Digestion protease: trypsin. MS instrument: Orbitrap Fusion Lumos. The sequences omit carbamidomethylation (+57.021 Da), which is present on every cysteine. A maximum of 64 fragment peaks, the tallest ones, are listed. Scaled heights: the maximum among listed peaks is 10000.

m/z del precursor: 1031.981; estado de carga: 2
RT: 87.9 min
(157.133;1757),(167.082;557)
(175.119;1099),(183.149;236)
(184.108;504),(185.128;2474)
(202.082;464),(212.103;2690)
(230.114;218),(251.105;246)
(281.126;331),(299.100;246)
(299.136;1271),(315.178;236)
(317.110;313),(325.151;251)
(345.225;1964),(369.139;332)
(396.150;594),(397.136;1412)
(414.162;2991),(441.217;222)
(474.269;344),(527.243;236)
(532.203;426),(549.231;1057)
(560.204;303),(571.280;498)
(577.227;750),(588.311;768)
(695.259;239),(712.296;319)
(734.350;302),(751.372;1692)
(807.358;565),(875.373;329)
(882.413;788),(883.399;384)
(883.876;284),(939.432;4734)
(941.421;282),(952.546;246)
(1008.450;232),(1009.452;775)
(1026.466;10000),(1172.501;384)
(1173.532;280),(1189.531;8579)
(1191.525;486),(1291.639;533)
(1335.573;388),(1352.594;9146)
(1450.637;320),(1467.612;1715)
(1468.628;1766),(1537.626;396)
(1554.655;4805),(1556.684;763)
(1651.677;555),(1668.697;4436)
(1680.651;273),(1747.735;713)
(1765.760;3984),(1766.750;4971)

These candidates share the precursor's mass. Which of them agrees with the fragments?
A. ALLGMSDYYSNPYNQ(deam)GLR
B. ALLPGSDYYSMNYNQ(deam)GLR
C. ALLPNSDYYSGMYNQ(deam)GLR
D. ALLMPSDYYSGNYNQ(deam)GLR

C.

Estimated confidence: 0.90
Alternative assignments: ALLPNSDYYSGMYN(deam)QGLR (confidence 0.05)
Assignments for the leading candidate: 157.13 [a2]; 175.12 [y1]; 184.11 [PN-CO internal]; 185.13 [b2]; 202.08 [NS internal]; 212.10 [PN internal]; 251.11 [YS internal]; 281.13 [PNS-H2O internal]; 299.10 [NSD-H2O internal]; 299.14 [PNS internal]; 317.11 [NSD internal]; 345.23 [y3]; 414.16 [PNSD internal]; 474.27 [y4]; 571.28 [y5-NH3]; 577.23 [PNSDY internal]; 588.31 [y5]; 734.35 [y6-NH3]; 751.37 [y6]; 882.41 [y7]; 939.43 [y8]; 1008.45 [y9-H2O]; 1026.47 [y9]; 1172.50 [y10-NH3]; 1189.53 [y10]; 1335.57 [y11-NH3]; 1352.59 [y11]; 1467.61 [y12]; 1537.63 [y13-NH3]; 1554.66 [y13]; 1651.68 [y14-NH3]; 1668.70 [y14]; 1747.74 [y15-H2O]; 1765.76 [y15]; 1766.75 [y15 isotope]